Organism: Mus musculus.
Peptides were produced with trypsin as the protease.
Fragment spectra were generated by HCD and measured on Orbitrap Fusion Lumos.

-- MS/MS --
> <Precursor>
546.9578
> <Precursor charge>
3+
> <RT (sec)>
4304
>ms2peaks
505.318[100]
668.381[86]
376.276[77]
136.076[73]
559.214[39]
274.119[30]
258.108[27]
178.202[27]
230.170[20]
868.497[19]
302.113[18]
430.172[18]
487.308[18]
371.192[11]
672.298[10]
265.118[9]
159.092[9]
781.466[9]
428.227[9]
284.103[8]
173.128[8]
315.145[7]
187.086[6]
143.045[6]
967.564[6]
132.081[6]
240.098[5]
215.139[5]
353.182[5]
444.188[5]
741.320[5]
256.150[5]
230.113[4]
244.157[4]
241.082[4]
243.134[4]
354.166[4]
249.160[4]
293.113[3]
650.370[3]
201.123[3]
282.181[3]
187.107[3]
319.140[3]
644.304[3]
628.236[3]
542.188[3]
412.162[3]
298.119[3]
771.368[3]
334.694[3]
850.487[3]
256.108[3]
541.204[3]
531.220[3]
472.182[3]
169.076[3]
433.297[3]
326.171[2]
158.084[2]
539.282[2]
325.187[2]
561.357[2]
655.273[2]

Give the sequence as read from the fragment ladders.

The precursor, m/z 546.9578 with charge state 3+, has neutral mass 1637.852 Da.

We read the y series from the C-terminus, starting from water plus a proton (19.018):
y1 376.276: +357.258 = K(+229.16)
y2 505.318: +129.042 = E
y3 668.381: +163.063 = Y
y4 781.466: +113.085 = L/I
y5 868.497: +87.031 = S
y6 967.564: +99.067 = V
Subtracting the last y ion from MH+: 671.29 = an unassigned stretch

b ions in order from the N-terminus, measured from a proton (1.007):
b2 302.113: +301.106 = a gap that fits D + W (order open)
b3 430.172: +128.059 = Q
b4 559.214: +129.042 = E
b5 672.298: +113.084 = L/I
b6 771.368: +99.070 = V

What the steps support is <gap 301.106>QELVSLYEK[+229.1629]; they leave the rest open. L = Leu or Ile.

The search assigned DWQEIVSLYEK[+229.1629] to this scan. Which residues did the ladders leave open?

DW accounts for the 301.106 gap (calc. 301.106).
The whole peptide comes to 1637.850 Da, against 1637.852 measured.

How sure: almost certain
Annotation:
136.076 → immonium Y
159.092 → immonium W
173.128 → internal-SL-CO
187.107 → internal-VS
201.123 → internal-SL
215.139 → internal-EI-CO
230.113 → internal-QE-CO
230.170 → whole tag
240.098 → internal-QE-H2O
243.134 → internal-EI
244.157 → y2-H2O(2+)
258.108 → internal-QE
265.118 → internal-YE-CO
274.119 → a2
284.103 → b2-H2O
293.113 → internal-YE
302.113 → b2
315.145 → internal-WQ
334.694 → y3(2+)
353.182 → internal-QEI-H2O
371.192 → internal-QEI
376.276 → y1
412.162 → b3-H2O
430.172 → b3
444.188 → internal-WQE
487.308 → y2-H2O
505.318 → y2
531.220 → a4
541.204 → b4-H2O
542.188 → b4-NH3
559.214 → b4
644.304 → a5
650.370 → y3-H2O
655.273 → b5-NH3
668.381 → y3
672.298 → b5
771.368 → b6
781.466 → y4
850.487 → y5-H2O
868.497 → y5
967.564 → y6